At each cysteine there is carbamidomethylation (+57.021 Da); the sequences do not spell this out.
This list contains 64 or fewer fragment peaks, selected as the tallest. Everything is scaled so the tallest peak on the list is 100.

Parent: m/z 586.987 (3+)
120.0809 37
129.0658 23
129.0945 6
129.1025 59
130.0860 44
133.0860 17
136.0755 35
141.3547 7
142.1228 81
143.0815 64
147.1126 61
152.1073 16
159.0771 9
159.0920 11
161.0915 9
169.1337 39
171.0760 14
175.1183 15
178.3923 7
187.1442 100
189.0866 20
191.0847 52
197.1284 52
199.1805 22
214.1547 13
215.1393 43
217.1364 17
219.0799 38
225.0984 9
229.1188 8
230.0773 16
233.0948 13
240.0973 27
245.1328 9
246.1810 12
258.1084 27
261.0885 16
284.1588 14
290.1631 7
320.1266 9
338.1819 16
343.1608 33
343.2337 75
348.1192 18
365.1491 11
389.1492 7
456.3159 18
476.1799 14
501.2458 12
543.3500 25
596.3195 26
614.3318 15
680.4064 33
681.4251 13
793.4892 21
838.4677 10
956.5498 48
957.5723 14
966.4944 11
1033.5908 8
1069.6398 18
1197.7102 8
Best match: ITSMEQIYLHSLPVK
Chance of being right: 0.99
Other possibilities: none in contention
Mods: none
Calculated monoisotopic mass: 1757.9386 Da
Matched intensity: 48%
Bonds covered: 11 of 14
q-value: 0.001
Source protein: Small ribosomal subunit protein uS5 (RPS2, A0A229WIY7)
Position in protein: 56-70
Taxon: Aspergillus fumigatus
Precursor neutral mass: 1757.939 Da
Residues whose order the peaks leave open: I1-T2, S3-E5
Peak assignments: 129.1025 [y1-18]; 130.0860 [y1-17]; 136.0755 [immonium Y]; 147.1126 [y1]; 187.1442 [a2]; 197.1284 [b2-18]; 215.1393 [b2]; 246.1810 [y2]; 284.1588 [b3-18]; 320.1266 [int TSM]; 338.1819 [int LHS]; 343.2337 [y3]; 348.1192 [int SME]; 389.1492 [int MEQ]; 456.3159 [y4]; 476.1799 [int SMEQ]; 501.2458 [int YLHS]; 543.3500 [y5]; 680.4064 [y6]; 793.4892 [y7]; 956.5498 [y8]; 1069.6398 [y9]; 1197.7102 [y10]

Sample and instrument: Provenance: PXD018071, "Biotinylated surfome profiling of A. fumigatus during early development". Source species: Aspergillus fumigatus CEA10. Recorded for this sample: strain: CEA10; extract: SDS buffer extract. Proteolytic enzyme: trypsin. Data acquired on Q Exactive HF.